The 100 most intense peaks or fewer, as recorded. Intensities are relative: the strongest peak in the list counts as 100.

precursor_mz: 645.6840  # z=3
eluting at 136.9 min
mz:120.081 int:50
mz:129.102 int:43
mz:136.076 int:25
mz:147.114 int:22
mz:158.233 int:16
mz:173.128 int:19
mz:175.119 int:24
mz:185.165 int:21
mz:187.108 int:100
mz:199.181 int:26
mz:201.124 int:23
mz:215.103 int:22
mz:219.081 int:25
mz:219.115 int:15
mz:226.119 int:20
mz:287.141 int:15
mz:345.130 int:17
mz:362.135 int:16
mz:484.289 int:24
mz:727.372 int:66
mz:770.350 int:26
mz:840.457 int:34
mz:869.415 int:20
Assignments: imm F at 120.081; y1-H2O at 129.102; y1 at 147.114; b4 at 484.289; b6 at 727.372; y7 at 770.350; b7 at 840.457; y8 at 869.415
Match: RVLDNEIILVTC(cam)GSAFK [probable]
Mods: carbamidomethylation on C12; Elemental formula: C85H143N23O26S; Explained intensity: 43%; Backbone bonds with an ion: 6 of 16; Taxon: Proteus mirabilis; Measured neutral mass: 1934.030 Da; Order taken from the database: R1-D4, N5-E6, T11-F16

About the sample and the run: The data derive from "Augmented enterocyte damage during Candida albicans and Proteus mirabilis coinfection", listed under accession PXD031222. Species in the dataset: Candida albicans and Proteus mirabilis HI4320. Sample conditions: strain: HI4320; medium: KBM cell culture medium; treatment: none (unconditioned medium); time: 5 h. The digesting enzyme was trypsin. The peptides were measured on Q Exactive HF.